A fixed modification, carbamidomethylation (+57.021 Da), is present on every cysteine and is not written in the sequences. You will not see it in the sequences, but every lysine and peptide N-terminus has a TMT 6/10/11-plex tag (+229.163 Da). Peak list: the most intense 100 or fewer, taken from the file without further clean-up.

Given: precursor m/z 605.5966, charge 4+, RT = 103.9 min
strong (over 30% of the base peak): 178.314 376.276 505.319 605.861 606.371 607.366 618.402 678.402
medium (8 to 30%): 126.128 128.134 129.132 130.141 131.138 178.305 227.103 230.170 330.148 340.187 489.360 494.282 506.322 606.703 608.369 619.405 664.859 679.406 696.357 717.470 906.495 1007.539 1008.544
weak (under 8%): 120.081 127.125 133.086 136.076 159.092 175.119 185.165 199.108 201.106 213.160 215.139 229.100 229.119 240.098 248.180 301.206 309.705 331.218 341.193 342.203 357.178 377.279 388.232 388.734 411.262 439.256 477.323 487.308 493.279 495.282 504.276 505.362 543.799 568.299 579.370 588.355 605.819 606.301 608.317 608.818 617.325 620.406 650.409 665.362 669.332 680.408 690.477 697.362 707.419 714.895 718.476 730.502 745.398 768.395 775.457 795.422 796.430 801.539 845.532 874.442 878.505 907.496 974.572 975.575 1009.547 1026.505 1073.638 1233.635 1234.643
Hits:
* TYIAPMTPELVEQVIEK, 99%
Monoisotopic mass: 2418.3486 Da
Precursor mass error: +3.6 ppm
Intensity explained: 68%
Cleavages seen: 15 of 16
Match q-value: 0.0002
Interpreted peaks:
mz,ion
678.402,b4+
505.319,y2+
618.402,y3+
376.276,y1+
607.366,b3+
679.406,b4+ isotope
1007.539,b7+
717.470,y4+
494.282,b2+
619.405,y3+ isotope
506.322,y2+ isotope
227.103,int. PE
340.187,int. PEL
906.495,b6+
608.369,b3+ isotope
230.170,tag ion
131.138,reporter
696.357,int. PELVEQ
1008.544,b7+ isotope
129.132,reporter
330.148,int. PMT
130.141,reporter
128.134,reporter
126.128,reporter
974.572,y6+
907.496,b6+ isotope
127.125,reporter
377.279,y1+ isotope
136.076,Imm-Y
439.256,int. PELV
1233.635,b9+
487.308,y2-H2O+
669.332,int. PMTPEL
579.370,a3+
845.532,y5+
568.299,int. PELVE
1073.638,y7+
680.408,b4+ 2nd isotope
229.100,int. PM
495.282,b2+ isotope
718.476,y4+ isotope
341.193,int. PEL isotope
185.165,int. LV-CO
331.218,b1+
975.575,y6+ isotope
229.119,int. VE
201.106,int. PM-CO
199.108,int. TP
309.705,y3++
620.406,y3+ 2nd isotope
213.160,int. LV
1234.643,b9+ isotope
775.457,b5+
1009.547,b7+ 2nd isotope
697.362,int. PELVEQ isotope
878.505,a6+
342.203,int. ELV
357.178,int. VEQ
650.409,a4+

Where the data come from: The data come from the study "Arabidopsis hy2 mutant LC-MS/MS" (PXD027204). The biological material was derived from Arabidopsis thaliana. Experimental condition: strain: Col-4; material: seedlings; genotype: wild type; medium: half-strength Murashige and Skoog, 1% sucrose, agar; fraction: 5. Protein digestion was performed with trypsin. Fragmentation was carried out by HCD, with Orbitrap Fusion Lumos as the instrument.